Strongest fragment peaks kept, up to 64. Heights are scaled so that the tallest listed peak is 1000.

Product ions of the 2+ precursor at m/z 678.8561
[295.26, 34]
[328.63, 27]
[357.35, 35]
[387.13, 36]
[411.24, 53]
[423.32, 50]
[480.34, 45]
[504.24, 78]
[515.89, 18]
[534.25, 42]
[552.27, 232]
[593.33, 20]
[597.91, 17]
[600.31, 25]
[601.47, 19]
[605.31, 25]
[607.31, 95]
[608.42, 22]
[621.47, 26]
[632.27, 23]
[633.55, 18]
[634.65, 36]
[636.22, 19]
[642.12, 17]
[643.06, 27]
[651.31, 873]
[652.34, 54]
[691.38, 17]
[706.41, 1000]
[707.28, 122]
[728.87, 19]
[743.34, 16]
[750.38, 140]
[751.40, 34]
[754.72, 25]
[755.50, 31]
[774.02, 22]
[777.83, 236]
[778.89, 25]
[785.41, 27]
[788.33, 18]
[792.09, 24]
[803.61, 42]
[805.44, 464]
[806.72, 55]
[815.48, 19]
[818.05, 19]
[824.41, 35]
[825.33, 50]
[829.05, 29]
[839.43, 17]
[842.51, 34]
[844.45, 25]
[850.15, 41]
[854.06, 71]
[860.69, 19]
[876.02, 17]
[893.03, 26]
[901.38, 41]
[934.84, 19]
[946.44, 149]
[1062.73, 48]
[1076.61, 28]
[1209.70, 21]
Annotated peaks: 295.26 [y2+], 423.32 [y3+], 552.27 [y4+], 651.31 [y5+], 750.38 [y6+], 946.44 [y8+], 411.24 [b4+], 607.31 [b6+], 706.41 [b7+], 805.44 [b8+], 1062.73 [b10+], 1209.70 [b11+], 534.25 [y4-H2O+], 480.34 [a5+], 608.42 [b6+ M+1], 652.34 [y5+ M+1], 707.28 [b7+ M+1], 751.40 [y6+ M+1]
Match: ALPEPVVVEQFE, probability 99%
Modifications: none; Molecular formula: C63H97N13O20; Error: +0.3 ppm; Matched intensity: 70%; Bonds covered: 7 of 11; Precursor neutral mass: 1355.698 Da; Order not fixed by the main ion series: A1-E4, P5-V6

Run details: The sample was taken from Schizosaccharomyces pombe OY26. The sample: strain: oy26; material: whole cell lysate; extract: in-gel digest with GluC. Cleavage enzyme: Glu-C. Peptides were fragmented with CID and the spectra were recorded on LTQ Orbitrap Elite. Fragment m/z values are accurate only to about 0.5.